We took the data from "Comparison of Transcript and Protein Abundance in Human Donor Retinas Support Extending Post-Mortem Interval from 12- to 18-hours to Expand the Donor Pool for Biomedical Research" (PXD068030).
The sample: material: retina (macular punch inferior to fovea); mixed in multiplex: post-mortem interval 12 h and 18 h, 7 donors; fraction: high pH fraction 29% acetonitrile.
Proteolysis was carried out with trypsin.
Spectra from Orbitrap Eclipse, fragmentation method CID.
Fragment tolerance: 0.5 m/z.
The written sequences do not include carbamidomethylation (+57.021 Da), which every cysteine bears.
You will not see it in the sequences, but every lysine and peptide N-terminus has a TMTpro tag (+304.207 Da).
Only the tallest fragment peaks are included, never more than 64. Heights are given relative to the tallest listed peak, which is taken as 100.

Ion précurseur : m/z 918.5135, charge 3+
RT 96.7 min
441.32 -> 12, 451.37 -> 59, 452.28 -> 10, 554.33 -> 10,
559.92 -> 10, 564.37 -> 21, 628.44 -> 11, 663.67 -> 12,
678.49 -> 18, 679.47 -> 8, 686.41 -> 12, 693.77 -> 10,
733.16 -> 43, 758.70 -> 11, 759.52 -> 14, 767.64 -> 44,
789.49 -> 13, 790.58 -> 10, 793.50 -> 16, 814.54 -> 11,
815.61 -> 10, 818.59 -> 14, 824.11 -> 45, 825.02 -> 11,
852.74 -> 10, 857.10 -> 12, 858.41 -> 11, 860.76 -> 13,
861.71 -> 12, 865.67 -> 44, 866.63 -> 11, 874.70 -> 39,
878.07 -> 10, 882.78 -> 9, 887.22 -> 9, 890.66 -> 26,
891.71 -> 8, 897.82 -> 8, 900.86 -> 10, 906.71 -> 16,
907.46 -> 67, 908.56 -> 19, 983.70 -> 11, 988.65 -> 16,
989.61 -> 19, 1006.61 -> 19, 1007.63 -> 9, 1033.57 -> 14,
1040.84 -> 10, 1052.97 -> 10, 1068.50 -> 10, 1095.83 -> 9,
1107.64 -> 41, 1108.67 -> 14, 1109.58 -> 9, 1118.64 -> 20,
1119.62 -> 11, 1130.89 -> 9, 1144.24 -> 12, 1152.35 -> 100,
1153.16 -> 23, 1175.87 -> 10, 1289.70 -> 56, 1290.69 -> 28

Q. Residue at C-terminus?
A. K, lysine.

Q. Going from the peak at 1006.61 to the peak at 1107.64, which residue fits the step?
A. gap=101.03; residue=threonine (T); residue mass=101.05

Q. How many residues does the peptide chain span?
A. Length: 19 residues.

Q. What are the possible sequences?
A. LEELSLEGNPFLTVNDNLK
Estimated confidence: 0.99

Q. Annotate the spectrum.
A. b18++ = 1152.35, y5 = 907.46, y1 = 451.37, b9 = 1289.70, b12++ = 824.11, b11++ = 767.64, b13-H2O++ = 865.67, y10++ = 733.16, y7 = 1107.64, b13++ = 874.70, b9 M+1 = 1290.69, y2 = 564.37, b7 = 1118.64, b6 = 989.61, y5 M+1 = 908.56, y6 = 1006.61, y3 = 678.49, y4 = 793.50, y12++ = 818.59, y7 M+1 = 1108.67, b4 = 789.49, b7 M+1 = 1119.62, y7++ = 554.33, y1 M+1 = 452.28, y6 M+1 = 1007.63, y3 M+1 = 679.47

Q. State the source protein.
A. Leucine-rich repeat and WD repeat-containing protein 1 (LRWD1, Q9UFC0), residues 93 to 111.